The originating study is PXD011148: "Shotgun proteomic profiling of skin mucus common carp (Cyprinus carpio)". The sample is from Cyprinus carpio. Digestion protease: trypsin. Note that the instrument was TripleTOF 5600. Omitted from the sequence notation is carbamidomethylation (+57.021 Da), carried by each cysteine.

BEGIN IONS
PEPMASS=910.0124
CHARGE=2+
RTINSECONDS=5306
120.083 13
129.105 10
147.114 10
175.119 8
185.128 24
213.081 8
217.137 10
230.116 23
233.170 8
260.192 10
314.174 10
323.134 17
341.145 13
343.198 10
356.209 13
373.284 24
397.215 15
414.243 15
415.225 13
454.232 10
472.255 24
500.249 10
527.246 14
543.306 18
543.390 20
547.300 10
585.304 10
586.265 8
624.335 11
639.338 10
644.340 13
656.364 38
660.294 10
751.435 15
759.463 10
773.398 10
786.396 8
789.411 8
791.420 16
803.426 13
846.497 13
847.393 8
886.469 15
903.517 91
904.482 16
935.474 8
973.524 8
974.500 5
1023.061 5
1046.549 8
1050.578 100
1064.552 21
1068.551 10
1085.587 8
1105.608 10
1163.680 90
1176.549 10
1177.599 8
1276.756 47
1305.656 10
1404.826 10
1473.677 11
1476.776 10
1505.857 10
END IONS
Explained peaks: {"120.083": "imm. F", "147.114": "y1", "185.128": "b2", "230.116": "internal TQ", "260.192": "y2", "314.174": "b3", "343.198": "internal TQL", "373.284": "y3", "397.215": "b4-H2O", "415.225": "b4", "543.390": "y5", "639.338": "b6-NH3", "656.364": "b6", "751.435": "b7-H2O", "759.463": "y7", "846.497": "y8", "903.517": "y9", "973.524": "b9", "1050.578": "y10", "1163.680": "y11", "1276.756": "y12", "1404.826": "y13", "1505.857": "y14"}
First choice: ALETQLLFGSSEAVLLK (fair); else AIETQLLFGSSEAVLLK (speculative)